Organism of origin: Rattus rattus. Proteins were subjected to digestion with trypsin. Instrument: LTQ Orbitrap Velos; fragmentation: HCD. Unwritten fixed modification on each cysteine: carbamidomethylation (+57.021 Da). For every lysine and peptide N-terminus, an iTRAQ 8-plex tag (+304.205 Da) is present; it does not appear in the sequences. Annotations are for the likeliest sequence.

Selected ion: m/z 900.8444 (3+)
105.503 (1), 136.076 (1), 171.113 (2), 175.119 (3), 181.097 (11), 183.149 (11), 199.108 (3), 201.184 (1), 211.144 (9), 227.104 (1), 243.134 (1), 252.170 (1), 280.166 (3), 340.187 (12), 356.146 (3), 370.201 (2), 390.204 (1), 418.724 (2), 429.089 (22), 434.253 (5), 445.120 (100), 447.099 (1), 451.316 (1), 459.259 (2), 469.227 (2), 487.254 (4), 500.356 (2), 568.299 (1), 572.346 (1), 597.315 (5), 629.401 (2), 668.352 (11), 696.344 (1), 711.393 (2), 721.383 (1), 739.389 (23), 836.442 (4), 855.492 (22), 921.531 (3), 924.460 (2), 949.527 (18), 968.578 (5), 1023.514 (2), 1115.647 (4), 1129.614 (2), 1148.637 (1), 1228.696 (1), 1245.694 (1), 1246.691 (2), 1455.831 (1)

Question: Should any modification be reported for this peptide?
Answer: No, there is none to report.

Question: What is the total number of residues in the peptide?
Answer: 21 residues.

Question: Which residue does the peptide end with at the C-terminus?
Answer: R = arginine.

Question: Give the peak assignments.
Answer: 175.119: y1, 500.356: y4, 629.401: y5, 855.492: y7, 968.578: y8, 1115.647: y9, 434.253: b1, 597.315: b2, 668.352: b3, 739.389: b4, 836.442: b5, 949.527: b6, 1246.691: b9, 721.383: b4-H2O, 1129.614: b8-H2O, 1228.696: b9-H2O, 711.393: a4, 921.531: a6, 340.187: PLE internal, 356.146: PEE internal, 390.204: LEF internal, 469.227: LPEE internal, 487.254: PLEF internal, 568.299: PEEIV internal, 136.076: imm(Y)

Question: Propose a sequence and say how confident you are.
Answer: EYAAPIPTVPLEFLPEEIVLR [99%]

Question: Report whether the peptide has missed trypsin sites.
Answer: None.